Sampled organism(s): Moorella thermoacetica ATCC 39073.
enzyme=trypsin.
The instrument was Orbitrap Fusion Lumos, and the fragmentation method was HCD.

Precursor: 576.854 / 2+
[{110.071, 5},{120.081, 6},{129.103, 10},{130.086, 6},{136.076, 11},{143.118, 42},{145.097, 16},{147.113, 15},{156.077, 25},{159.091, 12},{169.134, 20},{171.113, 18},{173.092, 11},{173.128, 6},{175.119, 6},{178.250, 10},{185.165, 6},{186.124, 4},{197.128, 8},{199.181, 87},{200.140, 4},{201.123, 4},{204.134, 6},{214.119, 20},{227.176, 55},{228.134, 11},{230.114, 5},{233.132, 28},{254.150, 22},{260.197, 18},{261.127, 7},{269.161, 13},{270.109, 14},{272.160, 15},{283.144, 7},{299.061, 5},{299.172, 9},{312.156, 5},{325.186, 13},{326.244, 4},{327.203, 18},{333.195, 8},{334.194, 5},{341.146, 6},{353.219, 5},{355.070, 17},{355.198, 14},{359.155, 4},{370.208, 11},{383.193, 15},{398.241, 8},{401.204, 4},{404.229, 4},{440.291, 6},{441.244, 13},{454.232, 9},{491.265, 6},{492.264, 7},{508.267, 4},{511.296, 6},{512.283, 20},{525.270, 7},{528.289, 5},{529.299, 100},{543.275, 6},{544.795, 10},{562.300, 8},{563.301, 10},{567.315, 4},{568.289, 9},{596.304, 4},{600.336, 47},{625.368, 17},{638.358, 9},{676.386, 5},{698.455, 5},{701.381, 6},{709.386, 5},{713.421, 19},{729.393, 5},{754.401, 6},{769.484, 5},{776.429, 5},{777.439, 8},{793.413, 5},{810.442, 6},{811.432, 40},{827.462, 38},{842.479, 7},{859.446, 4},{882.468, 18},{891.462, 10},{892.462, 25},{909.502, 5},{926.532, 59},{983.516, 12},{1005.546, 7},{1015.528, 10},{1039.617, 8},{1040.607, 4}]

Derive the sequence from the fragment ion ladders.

At charge 2+, a precursor m/z of 576.854 gives a neutral mass of 1151.693 Da.

From a start of water plus a proton (19.018), the y ions read from the C-terminal end:
y1 147.113: +128.095 = K
y2 260.197: +113.084 = L/I
y? 529.299: +269.102 = a gap that this step does not resolve
y? 600.336: +71.037 = A
y? 713.421: +113.085 = L/I
y? 827.462: +114.041 = N
y? 926.532: +99.070 = V
y? 1039.617: +113.085 = L/I
Subtract the last y ion from the whole peptide (MH+): 113.08 = L/I

Starting from a proton (1.007), the b series reads from the N-terminus:
b2 227.176: +226.169 = maybe L/I + L/I
b3 326.244: +99.068 = V
b4 440.291: +114.047 = N

What the steps support is LLVNLA[269.102]LK; they leave the rest open. I and L are not distinguished.

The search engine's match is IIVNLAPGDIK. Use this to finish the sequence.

The gap of 269.102 is PGD, calculated 269.101.
The whole peptide comes to 1151.691 Da, against 1151.693 measured.

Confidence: secure, 99%
Explained peaks: 147.113 y1, 260.197 y2, 529.299 y5, 600.336 y6, 713.421 y7, 827.462 y8, 926.532 y9, 1039.617 y10, 227.176 b2, 326.244 b3, 440.291 b4, 129.103 y1-H2O, 130.086 y1-NH3, 810.442 y8-NH3, 909.502 y9-NH3, 199.181 a2, 270.109 int. PGD, 299.172 int. NLA, 327.203 int. IVN, 341.146 int. APGD, 383.193 int. PGDI, 398.241 int. VNLA
Likely also present: M[Oxidation]LDTLASAWK, charge 2, m/z 576.29; its peaks: 261.127 b2, 333.195 y2, 404.229 y3, 491.265 y4, 562.300 y5, 776.429 y7, 891.462 y8